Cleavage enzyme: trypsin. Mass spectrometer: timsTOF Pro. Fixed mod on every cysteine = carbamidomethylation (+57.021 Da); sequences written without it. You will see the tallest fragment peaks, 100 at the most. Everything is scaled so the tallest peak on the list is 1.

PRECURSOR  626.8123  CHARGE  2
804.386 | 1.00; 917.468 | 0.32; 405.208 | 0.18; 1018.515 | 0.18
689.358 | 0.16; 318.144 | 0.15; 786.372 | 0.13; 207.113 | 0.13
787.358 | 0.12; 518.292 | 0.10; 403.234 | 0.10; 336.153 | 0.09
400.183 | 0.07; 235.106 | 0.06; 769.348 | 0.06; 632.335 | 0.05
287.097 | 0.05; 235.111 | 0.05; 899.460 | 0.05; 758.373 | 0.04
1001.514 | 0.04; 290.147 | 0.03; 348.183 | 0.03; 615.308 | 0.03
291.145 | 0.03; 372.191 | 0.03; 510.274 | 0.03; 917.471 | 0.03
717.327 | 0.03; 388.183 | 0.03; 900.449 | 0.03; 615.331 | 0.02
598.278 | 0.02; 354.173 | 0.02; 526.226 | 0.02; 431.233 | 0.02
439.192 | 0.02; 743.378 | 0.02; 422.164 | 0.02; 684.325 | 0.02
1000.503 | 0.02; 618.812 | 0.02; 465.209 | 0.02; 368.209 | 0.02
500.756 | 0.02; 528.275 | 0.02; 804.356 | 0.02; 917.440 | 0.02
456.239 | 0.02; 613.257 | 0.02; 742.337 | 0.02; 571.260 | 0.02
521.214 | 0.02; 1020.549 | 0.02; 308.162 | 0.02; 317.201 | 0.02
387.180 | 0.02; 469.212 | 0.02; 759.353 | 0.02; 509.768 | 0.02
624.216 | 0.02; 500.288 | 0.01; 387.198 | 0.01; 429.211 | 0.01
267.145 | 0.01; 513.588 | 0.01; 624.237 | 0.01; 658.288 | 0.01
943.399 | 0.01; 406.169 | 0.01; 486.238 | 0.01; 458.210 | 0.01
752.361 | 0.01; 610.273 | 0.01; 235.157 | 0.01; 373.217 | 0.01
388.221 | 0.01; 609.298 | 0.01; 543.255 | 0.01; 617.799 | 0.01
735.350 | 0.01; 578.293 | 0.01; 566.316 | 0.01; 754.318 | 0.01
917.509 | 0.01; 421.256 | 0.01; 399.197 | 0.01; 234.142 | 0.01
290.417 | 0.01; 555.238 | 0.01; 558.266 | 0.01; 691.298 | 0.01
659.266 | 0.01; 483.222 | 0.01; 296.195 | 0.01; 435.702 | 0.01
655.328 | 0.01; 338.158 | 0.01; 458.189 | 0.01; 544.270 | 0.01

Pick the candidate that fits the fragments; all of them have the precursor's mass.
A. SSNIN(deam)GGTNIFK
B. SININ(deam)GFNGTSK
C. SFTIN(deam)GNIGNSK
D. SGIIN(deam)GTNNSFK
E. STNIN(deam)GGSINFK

C fits best.

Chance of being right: 0.99
Peak annotations:
a2: 207.113
y2: 234.142
b2: 235.106
internal N(deam)GN: 287.097
a3: 308.162
b3-H2O: 318.144
b3: 336.153
y3: 348.183
y4-H2O: 387.198
y4-NH3: 388.183
internal NIGN: 399.197
internal IN(deam)GN: 400.183
y4: 405.208
b4-H2O: 431.233
y5-H2O: 500.288
y10-H2O++: 500.756
y10++: 509.768
y5: 518.292
y6-NH3: 615.308
precursor-H2O++: 617.799
y6: 632.335
y7: 689.358
b7-H2O: 717.327
y8-H2O: 786.372
y8-NH3: 787.358
y8: 804.386
y9-H2O: 899.460
y9-NH3: 900.449
y9: 917.468
y10-H2O: 1000.503
y10: 1018.515